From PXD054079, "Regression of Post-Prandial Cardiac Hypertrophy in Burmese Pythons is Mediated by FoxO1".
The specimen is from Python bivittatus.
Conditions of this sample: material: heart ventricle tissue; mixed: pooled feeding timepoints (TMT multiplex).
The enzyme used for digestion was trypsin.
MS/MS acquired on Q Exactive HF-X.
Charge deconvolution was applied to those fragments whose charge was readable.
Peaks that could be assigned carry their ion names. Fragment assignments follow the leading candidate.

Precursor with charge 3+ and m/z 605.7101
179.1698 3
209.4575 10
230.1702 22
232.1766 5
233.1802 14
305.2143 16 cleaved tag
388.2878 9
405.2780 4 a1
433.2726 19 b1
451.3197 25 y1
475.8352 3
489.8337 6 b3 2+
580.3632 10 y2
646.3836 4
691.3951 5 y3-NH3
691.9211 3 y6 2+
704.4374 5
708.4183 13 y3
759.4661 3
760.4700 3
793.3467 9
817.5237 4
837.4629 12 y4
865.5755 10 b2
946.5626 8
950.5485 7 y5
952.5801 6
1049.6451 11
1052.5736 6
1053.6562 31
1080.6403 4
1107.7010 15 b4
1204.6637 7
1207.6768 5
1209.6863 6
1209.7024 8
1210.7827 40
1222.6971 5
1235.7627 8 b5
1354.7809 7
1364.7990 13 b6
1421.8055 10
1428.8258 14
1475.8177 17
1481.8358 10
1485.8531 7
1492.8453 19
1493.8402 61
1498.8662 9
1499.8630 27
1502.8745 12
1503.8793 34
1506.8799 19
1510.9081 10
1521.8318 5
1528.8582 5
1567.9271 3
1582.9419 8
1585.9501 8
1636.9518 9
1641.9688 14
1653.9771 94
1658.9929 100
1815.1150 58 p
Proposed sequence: (+304.21)-QK(+304.21)LEQEK(+304.21) (0.98)
Formula: C62[13C]21H142N14[15N]6O23 | Precursor error: +0.1 ppm | Cleavages seen: 6 of 6 | Neutral mass: 1814.108 Da